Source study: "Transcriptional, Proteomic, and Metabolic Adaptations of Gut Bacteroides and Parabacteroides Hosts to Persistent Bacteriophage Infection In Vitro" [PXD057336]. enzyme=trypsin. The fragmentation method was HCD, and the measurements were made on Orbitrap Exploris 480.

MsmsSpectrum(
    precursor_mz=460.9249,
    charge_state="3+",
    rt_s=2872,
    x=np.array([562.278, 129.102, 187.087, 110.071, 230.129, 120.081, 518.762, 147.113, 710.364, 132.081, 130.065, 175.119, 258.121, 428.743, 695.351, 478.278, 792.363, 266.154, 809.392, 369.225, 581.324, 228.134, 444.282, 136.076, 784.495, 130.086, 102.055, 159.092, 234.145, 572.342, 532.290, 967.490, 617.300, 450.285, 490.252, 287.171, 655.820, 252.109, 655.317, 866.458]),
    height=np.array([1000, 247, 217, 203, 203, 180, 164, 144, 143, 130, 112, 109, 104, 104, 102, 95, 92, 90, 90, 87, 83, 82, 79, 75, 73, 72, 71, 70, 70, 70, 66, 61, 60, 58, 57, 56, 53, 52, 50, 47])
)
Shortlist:
  KSVVTGVEMFRK [0.90]
Elemental formula: C61H105N17O17S
Calculated mass: 1379.7595 Da
Explained intensity: 24%
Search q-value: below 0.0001
Residues whose order the peaks leave open: K1-V4, F10-R11
Peak assignments: 147.113 y1 +K; 450.285 y3 +FR; 581.324 y4 +M; 710.364 y5 +E; 866.458 y7 +GV; 967.490 y8 +T; 572.342 b6; 129.102 y1-18; 130.086 y1-17; 102.055 imm. E; 120.081 imm. F
Probable second peptide in the scan: INYYPPR, 2+, precursor 461.74. Ions: 175.119 y1; 228.134 b2; 369.225 y3; 532.290 y4; 695.351 y5; 809.392 y6